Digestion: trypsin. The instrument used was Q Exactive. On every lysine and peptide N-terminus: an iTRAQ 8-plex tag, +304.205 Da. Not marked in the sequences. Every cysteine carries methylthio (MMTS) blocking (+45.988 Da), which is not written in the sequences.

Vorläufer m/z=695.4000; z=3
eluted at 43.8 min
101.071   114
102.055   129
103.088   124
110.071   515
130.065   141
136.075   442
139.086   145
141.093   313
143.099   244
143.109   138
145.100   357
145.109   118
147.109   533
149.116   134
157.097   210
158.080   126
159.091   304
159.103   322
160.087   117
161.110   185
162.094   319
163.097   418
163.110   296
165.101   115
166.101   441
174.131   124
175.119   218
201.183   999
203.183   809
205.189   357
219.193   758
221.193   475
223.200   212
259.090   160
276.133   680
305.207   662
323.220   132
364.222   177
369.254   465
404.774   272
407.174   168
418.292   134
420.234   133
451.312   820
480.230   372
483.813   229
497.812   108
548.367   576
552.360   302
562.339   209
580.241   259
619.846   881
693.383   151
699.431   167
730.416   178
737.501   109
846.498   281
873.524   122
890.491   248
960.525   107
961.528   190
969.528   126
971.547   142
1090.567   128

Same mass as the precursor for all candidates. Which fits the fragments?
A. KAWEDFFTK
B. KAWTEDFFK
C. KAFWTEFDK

(A)

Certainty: high
Annotated peaks: imm(E) (102.055); imm(W) (159.091); intact tag (305.207); b1^2 (369.254); b2^2 (404.774); y1 (451.312); b3^2 (497.812); y2 (552.360); b4^2 (562.339); b5^2 (619.846); b6^2 (693.383); y3 (699.431); b1 (737.501); y4 (846.498); y5 (961.528); y6 (1090.567)